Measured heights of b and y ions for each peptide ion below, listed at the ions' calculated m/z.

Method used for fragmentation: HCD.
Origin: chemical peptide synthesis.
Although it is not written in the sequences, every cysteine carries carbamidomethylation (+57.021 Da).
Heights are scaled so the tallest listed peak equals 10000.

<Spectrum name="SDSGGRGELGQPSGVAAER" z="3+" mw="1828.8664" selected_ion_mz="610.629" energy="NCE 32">
<mz_values>175.119 203.066 290.098 375.199 393.709 430.199 446.236 458.710 522.739 545.304 560.242 602.326 689.358 746.306 770.895 786.410 814.411 859.390 916.412 971.490 1044.470</mz_values>
<intensity_values>500 1500 200 600 5298 400 2000 400 400 500 300 2800 3201 1600 500 10000 1801 1100 1899 200 4900</intensity_values>
<ann>"y1" "b2" "b3" "y3" "y8^2" "b9^2" "y4" "b10^2" "b11^2" "y5" "b6" "y6" "y7" "b8" "y16^2" "y8" "y17^2" "b9" "b10" "y10" "b11"</ann>
</Spectrum>

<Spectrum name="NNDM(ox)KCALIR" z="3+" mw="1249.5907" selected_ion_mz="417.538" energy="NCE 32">
<mz_values>144.605 175.119 201.147 229.093 288.203 316.681 344.120 380.729 401.287 454.246 472.324 511.760 568.781 632.355 760.450</mz_values>
<intensity_values>100 6699 600 700 10000 400 200 1801 9502 2500 9902 1100 600 10000 2200</intensity_values>
<ann>"y2^2" "y1" "y3^2" "b2" "y2" "y5^2" "b3" "y6^2" "y3" "y7^2" "y4" "y8^2" "y9^2" "y5" "y6"</ann>
</Spectrum>

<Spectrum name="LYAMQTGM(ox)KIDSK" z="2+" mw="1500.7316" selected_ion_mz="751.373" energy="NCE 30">
<mz_values>147.113 234.145 277.155 348.192 349.172 462.256 577.781 590.351 613.299 694.831 794.408 895.455 1023.514 1153.574 1154.554 1225.592 1268.601</mz_values>
<intensity_values>1111 9258 8521 10000 2593 1482 2964 1111 7778 2964 3333 5557 2964 741 4075 3704 2593</intensity_values>
<ann>"y1" "y2" "b2" "b3" "y3" "y4" "y10^2" "y5" "y11^2" "y12^2" "y7" "y8" "y9" "b10" "y10" "y11" "b11"</ann>
</Spectrum>

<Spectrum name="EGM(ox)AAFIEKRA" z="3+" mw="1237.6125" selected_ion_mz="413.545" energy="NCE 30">
<mz_values>187.071 187.629 246.156 252.150 308.692 334.107 374.251 382.227 417.745 453.264 476.181 503.294 526.781 555.292 616.378 763.446 834.483 905.520</mz_values>
<intensity_values>100 400 900 500 2000 200 5601 6899 6001 7202 100 10000 600 600 4299 2200 700 500</intensity_values>
<ann>"b2" "y3^2" "y2" "y4^2" "y5^2" "b3" "y3" "y6^2" "y7^2" "y8^2" "b5" "y4" "y9^2" "y10^2" "y5" "y6" "y7" "y8"</ann>
</Spectrum>

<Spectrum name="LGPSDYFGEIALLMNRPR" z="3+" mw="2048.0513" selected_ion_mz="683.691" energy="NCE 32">
<mz_values>171.113 175.119 268.166 272.172 337.182 470.225 485.784 542.316 606.848 635.358 673.356 708.893 786.440 790.424 847.938 891.454 939.980 968.491 970.561</mz_values>
<intensity_values>600 200 100 400 200 100 200 900 400 4700 100 6499 200 6299 6001 10000 2500 4600 200</intensity_values>
<ann>"b2" "y1" "b3" "y2" "y5^2" "b5" "y8^2" "y4" "y10^2" "y11^2" "y5" "y12^2" "y6" "y13^2" "y14^2" "y15^2" "y16^2" "y17^2" "y8"</ann>
</Spectrum>

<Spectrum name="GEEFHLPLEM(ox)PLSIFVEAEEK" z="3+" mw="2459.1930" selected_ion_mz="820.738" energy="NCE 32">
<mz_values>147.113 187.071 276.155 316.114 405.198 405.693 462.235 476.235 526.756 600.241 605.278 631.337 648.800 704.346 704.855 705.342 713.325 810.378 851.415 923.462 964.499 1051.531 1052.505 1164.615 1199.540 1261.667 1296.593</mz_values>
<intensity_values>700 1600 1700 400 1100 500 400 3101 1100 3799 3000 1400 500 3601 300 1899 10000 600 6802 3301 3201 9102 8901 1500 5601 5898 600</intensity_values>
<ann>"y1" "b2" "y2" "b3" "y3" "b7^2" "b8^2" "y4" "b9^2" "b5" "y5" "y11^2" "b11^2" "y6" "y12^2" "b12^2" "b6" "b7" "y7" "b8" "y8" "y9" "b9" "y10" "b10" "y11" "b11"</ann>
</Spectrum>

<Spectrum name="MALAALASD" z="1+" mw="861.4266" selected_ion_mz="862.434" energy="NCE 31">
<mz_values>203.085 221.077 292.114 316.169 387.206 405.198 458.243 476.235 547.272 571.327 642.364 729.396</mz_values>
<intensity_values>2400 1200 800 4800 5898 400 10000 300 300 2900 900 200</intensity_values>
<ann>"b2" "y2" "y3" "b3" "b4" "y4" "b5" "y5" "y6" "b6" "b7" "b8"</ann>
</Spectrum>

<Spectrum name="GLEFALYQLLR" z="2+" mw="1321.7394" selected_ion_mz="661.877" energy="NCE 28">
<mz_values>171.113 175.119 288.203 300.155 346.708 401.287 403.250 447.224 512.303 518.261 529.346 631.345 692.409 794.408 805.493 876.530 922.467 1023.599 1035.551 1152.641</mz_values>
<intensity_values>6099 2200 2000 4399 100 1600 100 800 300 1801 3701 800 10000 300 8301 8398 100 6001 200 2000</intensity_values>
<ann>"b2" "y1" "y2" "b3" "y5^2" "y3" "y6^2" "b4" "y8^2" "b5" "y4" "b6" "y5" "b7" "y6" "y7" "b8" "y8" "b9" "y9"</ann>
</Spectrum>

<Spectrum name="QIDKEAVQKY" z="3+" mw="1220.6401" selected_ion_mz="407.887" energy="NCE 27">
<mz_values>182.081 310.176 433.243 438.235 485.272 490.756 520.790 537.303 547.298 608.340 614.314 685.352 737.383 784.420 865.478 980.505</mz_values>
<intensity_values>10000 4600 1801 2400 500 8999 800 3401 4800 1801 2700 2800 2000 1000 700 1801</intensity_values>
<ann>"y1" "y2" "y7^2" "y3" "b4" "y8^2" "b9^2" "y4" "y9^2" "y5" "b5" "b6" "y6" "b7" "y7" "y8"</ann>
</Spectrum>

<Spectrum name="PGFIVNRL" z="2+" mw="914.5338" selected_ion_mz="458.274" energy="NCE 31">
<mz_values>132.102 155.081 288.203 302.150 392.727 402.246 415.234 501.314 614.398 761.467 818.488</mz_values>
<intensity_values>100 4700 200 3000 200 1400 300 5698 4399 3701 10000</intensity_values>
<ann>"y1" "b2" "y2" "b3" "b7^2" "y3" "b4" "y4" "y5" "y6" "y7"</ann>
</Spectrum>

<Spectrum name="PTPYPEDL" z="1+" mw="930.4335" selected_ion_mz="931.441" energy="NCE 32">
<mz_values>132.102 199.108 296.160 376.171 459.224 473.224 636.288 733.340 834.388</mz_values>
<intensity_values>200 1600 400 200 1300 10000 1400 2500 500</intensity_values>
<ann>"y1" "b2" "b3" "y3" "b4" "y4" "y5" "y6" "y7"</ann>
</Spectrum>

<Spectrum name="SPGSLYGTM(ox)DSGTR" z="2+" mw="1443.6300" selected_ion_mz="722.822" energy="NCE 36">
<mz_values>175.119 185.092 242.114 329.146 333.188 420.220 442.230 502.211 535.247 605.293 679.306 682.282 783.330 840.352 1003.415 1116.499 1203.531 1260.552</mz_values>
<intensity_values>1818 4363 8364 4910 909 10000 1818 364 1455 182 728 909 1091 7456 6362 1818 1091 1637</intensity_values>
<ann>"y1" "b2" "b3" "b4" "y3" "y4" "b5" "y9^2" "y5" "b6" "y13^2" "y6" "y7" "y8" "y9" "y10" "y11" "y12"</ann>
</Spectrum>

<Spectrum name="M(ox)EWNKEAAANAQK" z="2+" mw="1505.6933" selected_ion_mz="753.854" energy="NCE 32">
<mz_values>147.113 275.171 277.085 346.208 453.195 460.251 463.165 488.713 522.775 524.232 531.289 577.208 581.253 602.326 615.815 616.772 673.363 680.336 705.302 802.405 834.345 905.382 930.500 976.419 1044.543 1047.456 1161.499 1230.623 1232.536 1360.595</mz_values>
<intensity_values>5801 3899 7700 4900 700 3999 6299 1600 1100 1500 4399 2400 2300 4199 6001 2900 6899 1600 1000 10000 1899 2600 5601 2900 6802 2100 1000 3601 1899 700</intensity_values>
<ann>"y1" "y2" "b2" "y3" "b7^2" "y4" "b3" "b8^2" "y10^2" "b9^2" "y5" "b4" "b10^2" "y6" "y11^2" "b11^2" "y7" "y12^2" "b5" "y8" "b6" "b7" "y9" "b8" "y10" "b9" "b10" "y11" "b11" "b12"</ann>
</Spectrum>